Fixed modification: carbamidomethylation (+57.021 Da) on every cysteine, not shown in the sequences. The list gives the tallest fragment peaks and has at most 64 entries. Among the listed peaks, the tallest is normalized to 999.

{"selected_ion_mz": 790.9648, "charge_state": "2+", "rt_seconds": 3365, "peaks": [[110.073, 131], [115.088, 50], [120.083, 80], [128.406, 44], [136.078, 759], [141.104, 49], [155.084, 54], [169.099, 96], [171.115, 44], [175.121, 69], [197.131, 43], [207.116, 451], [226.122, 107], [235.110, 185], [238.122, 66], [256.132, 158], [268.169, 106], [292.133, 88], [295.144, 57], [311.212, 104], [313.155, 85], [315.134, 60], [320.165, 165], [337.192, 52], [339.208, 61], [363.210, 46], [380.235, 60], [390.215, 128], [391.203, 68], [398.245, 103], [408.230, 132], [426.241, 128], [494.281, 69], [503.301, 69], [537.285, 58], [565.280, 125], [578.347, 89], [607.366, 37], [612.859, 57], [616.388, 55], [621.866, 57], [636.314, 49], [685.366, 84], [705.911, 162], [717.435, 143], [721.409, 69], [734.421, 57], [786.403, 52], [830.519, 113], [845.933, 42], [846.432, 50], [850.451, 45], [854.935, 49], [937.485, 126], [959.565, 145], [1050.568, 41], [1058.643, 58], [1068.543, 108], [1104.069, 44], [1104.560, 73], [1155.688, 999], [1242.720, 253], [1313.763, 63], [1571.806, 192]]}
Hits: {"LGPASPVEITLLSQR": 0.99}
PTMs: none; Theoretical neutral mass: 1579.8934 Da; Precursor neutral mass: 1579.915 Da
Assigned peaks:
171.12: b2
175.12: y1
226.12: internal GPA
238.12: internal PAS-H2O
256.13: internal PAS
268.17: b3
311.21: a4
313.16: internal GPAS
339.21: b4
390.22: y3
398.25: a5
408.23: b5-H2O
426.24: b5
503.30: y4
578.35: y10 2+
612.86: y11-H2O 2+
616.39: y5
621.87: y11 2+
705.91: y13 2+
717.44: y6
734.42: y14 2+
830.52: y7
959.57: y8
1058.64: y9
1155.69: y10
1242.72: y11
1313.76: y12

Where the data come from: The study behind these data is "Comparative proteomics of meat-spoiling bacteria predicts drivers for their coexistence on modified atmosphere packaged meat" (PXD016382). Recorded for this sample: material: bacterial cells; medium: meat simulation medium; time: exponential growth phase. Digestion protease: trypsin. Acquisition: HCD on Q Exactive HF-X.